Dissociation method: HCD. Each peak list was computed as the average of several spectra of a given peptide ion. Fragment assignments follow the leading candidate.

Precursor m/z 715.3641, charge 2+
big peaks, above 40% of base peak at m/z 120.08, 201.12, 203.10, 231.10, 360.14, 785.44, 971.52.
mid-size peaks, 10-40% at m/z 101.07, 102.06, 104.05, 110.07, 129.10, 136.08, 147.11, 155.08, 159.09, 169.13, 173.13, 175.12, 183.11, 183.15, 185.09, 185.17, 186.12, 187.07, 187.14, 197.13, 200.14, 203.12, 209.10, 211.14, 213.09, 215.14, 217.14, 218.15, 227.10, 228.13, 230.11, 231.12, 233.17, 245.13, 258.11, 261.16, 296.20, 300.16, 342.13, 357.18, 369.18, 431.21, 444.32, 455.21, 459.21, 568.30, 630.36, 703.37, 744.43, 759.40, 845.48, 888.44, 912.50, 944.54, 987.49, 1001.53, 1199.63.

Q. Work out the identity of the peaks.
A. 147.11 is y1 | 218.15 is y2 | 444.32 is y4 | 785.44 is y7 | 971.52 is y8 | 1199.63 is y10 | 231.10 is b2 | 360.14 is b3 | 459.21 is b4 | 129.10 is y1-H2O | 200.14 is y2-H2O | 201.12 is y2-NH3 | 213.09 is b2-H2O | 342.13 is b3-H2O | 203.10 is a2 | 431.21 is a4 | 227.10 is int(PE) | 455.21 is int(PEDL) | 568.30 is int(PEDLL) | 102.06 is imm E | 159.09 is imm W

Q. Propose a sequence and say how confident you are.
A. TEEVWPEDLLAK (confidence 0.99)

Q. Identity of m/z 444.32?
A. m/z 444.32 is y4: the last 4 residues (LLAK), charge 1+.

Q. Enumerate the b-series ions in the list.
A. b2, b3 and b4.

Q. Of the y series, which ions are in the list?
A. y1, y2, y4, y7, y8 and y10.

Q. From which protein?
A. Periplasmic nitrate reductase (napA, P33937), residues 571 to 582.